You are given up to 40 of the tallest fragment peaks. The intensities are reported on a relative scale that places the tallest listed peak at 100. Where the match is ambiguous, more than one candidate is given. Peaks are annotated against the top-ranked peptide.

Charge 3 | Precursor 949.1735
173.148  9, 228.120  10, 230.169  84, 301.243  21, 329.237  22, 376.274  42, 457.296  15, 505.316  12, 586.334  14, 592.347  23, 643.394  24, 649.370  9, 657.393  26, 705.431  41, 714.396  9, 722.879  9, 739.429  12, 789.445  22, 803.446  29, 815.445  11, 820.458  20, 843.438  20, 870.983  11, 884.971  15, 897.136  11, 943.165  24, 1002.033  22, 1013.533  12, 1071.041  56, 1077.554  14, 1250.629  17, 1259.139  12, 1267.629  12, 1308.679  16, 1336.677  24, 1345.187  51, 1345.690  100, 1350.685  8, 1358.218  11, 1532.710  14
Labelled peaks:
ion	m/z
y1 +K[TMT6plex]	376.274
y2 +E	505.316
y3 +S	592.347
y4 +L	705.431
y5 +D	820.458
y7 +EQ	1077.554
y12²⁺	1002.033
y16²⁺	1259.139
b1 +[TMT6plex]-V	329.237
b2 +Q	457.296
b3 +E	586.334
b4 +Q	714.396
b5 +E	843.438
b7²⁺ +LK[TMT6plex]	657.393
b9²⁺ +YE	803.446
b10²⁺ +Y	884.971
b12²⁺ +EQ	1013.533
b13²⁺ +D	1071.041
y16-NH3²⁺	1250.629
a1	301.243
a5	815.445
precursor-H2O³⁺	943.165
intact tag	230.169
Suggested sequence: [TMT6plex]-VQEQELK[TMT6plex]YEYEQDLSEK[TMT6plex], probability 99%
Calculated monoisotopic mass: 2844.5002 Da | Error: -0.5 ppm | Cleavages seen: 13 of 16 | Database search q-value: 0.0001 | Protein: MICOS complex subunit MIC60 (IMMT, A0ABI7VZU1) | Residues: 499-515 | Observed mass: 2844.499 Da | Order not shown by the fragments: L6-K7, Y8-E9, E11-Q12

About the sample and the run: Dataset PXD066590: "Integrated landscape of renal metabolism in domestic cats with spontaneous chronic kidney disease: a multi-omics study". Sample source (organism): Felis catus. Experimental condition: material: kidney cortex. The proteins underwent trypsin digestion. Instrument for these spectra: Orbitrap Fusion Lumos.